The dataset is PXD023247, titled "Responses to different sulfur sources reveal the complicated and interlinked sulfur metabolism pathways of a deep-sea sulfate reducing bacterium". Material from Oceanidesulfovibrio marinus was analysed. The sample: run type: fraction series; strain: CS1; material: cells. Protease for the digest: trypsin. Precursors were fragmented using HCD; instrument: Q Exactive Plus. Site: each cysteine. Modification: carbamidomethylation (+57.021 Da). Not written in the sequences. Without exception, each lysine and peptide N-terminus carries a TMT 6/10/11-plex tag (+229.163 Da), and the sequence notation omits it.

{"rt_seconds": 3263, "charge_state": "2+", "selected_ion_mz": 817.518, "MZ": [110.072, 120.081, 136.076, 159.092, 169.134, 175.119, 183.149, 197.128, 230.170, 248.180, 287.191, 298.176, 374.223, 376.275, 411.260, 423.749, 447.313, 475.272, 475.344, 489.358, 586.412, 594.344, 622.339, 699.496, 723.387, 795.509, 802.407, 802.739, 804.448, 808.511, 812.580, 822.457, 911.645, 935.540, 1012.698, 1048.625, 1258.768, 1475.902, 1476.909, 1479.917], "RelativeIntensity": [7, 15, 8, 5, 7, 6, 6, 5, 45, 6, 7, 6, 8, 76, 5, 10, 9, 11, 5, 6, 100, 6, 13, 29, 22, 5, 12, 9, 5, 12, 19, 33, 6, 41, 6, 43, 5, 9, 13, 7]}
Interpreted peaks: 586.412 [y3] | 376.275 [y1] | 230.170 [cleaved tag] | 1048.625 [b8] | 935.540 [b7] | 822.457 [b6] | 699.496 [y4] | 723.387 [b5] | 812.580 [y5] | 120.081 [Imm-F] | 622.339 [b4] | 808.511 [prec-H2O^2+] | 475.272 [b3] | 374.223 [b2] | 287.191 [b1] | 1012.698 [y7] | 911.645 [y6] | 489.358 [y2] | 594.344 [a4] | 1258.768 [b10] | 804.448 [b6-H2O]
Candidate peptides:
  GSTFTVILPIK (almost certain)
Modifications: only the fixed ones
Intensity explained: 78%
Neutral mass: 1633.021 Da
Order not shown by the fragments: none